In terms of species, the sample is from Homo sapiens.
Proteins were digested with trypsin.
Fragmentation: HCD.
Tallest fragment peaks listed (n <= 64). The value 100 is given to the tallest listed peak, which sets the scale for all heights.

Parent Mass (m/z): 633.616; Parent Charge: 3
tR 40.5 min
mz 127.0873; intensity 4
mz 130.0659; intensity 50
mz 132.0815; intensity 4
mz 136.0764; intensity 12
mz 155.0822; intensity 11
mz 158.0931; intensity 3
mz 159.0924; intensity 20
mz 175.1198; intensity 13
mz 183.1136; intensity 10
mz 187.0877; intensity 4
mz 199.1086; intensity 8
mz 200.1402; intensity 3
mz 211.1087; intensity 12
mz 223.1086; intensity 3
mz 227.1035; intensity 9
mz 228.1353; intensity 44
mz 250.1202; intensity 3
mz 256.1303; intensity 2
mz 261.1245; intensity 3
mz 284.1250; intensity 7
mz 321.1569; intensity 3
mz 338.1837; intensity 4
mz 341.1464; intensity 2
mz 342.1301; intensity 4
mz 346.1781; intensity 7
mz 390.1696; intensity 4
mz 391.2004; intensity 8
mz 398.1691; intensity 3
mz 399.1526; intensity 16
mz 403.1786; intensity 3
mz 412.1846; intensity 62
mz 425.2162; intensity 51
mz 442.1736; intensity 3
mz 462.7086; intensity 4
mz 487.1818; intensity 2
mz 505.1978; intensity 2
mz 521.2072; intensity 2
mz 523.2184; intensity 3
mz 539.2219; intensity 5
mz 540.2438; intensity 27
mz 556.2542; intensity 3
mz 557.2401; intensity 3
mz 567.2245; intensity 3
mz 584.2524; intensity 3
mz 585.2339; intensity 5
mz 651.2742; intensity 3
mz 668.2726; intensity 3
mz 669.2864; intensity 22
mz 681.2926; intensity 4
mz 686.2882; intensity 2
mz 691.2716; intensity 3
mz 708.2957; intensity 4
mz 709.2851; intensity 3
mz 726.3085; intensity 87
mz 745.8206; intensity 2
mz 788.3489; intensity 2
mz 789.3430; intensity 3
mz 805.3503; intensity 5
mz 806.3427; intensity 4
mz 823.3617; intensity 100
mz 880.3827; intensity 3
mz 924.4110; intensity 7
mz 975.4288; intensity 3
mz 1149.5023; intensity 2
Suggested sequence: LNYPEN(deam)GWTPGEDSYR - almost certain, 99%
PTMs: deamidation on N6; Formula: C84H115N21O30; Explained intensity: 82%; From protein: Neuropilin-1 (NRP1, O14786); Neutral mass: 1897.826 Da; Residues the ladder does not order: L1-N2, P4-G7
Peak assignments:
y1: 175.1198
y2: 338.1837
y3: 425.2162
y4: 540.2438
y5: 669.2864
y6: 726.3085
y7: 823.3617
y7++: 412.1846
y8: 924.4110
y8++: 462.7086
b2: 228.1353
b3: 391.2004
b7: 789.3430
b8: 975.4288
y1-NH3: 158.0931
y2-NH3: 321.1569
y4-NH3: 523.2184
y5-H2O: 651.2742
y6-H2O: 708.2957
y6-NH3: 709.2851
y7-H2O: 805.3503
y7-NH3: 806.3427
y7-H2O++: 403.1786
y10-H2O: 1149.5023
y13-H2O++: 745.8206
b2-NH3: 211.1087
a2: 200.1402
int. PG-CO: 127.0873
int. PG: 155.0822
int. TP: 199.1086
int. PE: 227.1035
int. TPG: 256.1303
int. YP: 261.1245
int. PGE: 284.1250
int. PEN(deam): 342.1301
int. YPE: 390.1696
int. PEN(deam)G: 399.1526
int. YPEN(deam): 505.1978
int. PEN(deam)GW: 585.2339
imm Y: 136.0764
imm W: 159.0924